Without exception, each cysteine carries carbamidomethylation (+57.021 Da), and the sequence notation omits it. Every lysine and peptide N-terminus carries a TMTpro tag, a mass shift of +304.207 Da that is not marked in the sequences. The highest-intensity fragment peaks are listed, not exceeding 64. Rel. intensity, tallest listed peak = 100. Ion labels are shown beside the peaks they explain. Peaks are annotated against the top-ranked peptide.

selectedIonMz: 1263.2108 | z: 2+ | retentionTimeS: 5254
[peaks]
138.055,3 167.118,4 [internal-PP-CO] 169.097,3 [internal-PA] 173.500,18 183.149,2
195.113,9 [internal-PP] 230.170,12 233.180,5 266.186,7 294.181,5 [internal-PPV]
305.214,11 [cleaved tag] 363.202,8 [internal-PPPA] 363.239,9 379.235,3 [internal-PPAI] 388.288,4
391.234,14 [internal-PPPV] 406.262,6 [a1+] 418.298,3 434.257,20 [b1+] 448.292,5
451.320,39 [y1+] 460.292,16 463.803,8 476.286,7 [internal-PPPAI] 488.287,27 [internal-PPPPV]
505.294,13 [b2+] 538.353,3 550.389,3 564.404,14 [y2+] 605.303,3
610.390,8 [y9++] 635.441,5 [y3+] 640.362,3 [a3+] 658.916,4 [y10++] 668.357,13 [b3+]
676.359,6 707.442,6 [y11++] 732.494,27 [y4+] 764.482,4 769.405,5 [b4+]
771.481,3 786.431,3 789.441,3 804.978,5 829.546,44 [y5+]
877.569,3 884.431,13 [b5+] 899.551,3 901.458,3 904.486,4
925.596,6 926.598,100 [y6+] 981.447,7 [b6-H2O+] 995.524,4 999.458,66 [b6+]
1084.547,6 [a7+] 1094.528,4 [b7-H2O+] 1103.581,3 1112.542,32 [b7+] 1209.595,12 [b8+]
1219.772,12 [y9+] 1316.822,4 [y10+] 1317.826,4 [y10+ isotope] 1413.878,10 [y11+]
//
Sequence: EAYTDDLPPPPVPPPAIK
Match confidence: very high, 99%
Theoretical neutral mass: 2524.4074 Da
Error: -0.1 ppm
Backbone bonds with an ion: 15 of 17
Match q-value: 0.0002
Precursor neutral mass: 2524.407 Da
Residues the ladder does not order: P10-V12

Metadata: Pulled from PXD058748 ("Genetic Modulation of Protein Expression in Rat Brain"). Organism: Rattus norvegicus. The protein sample was treated with trypsin for digestion. Spectra were acquired by HCD fragmentation; the instrument was Orbitrap Fusion.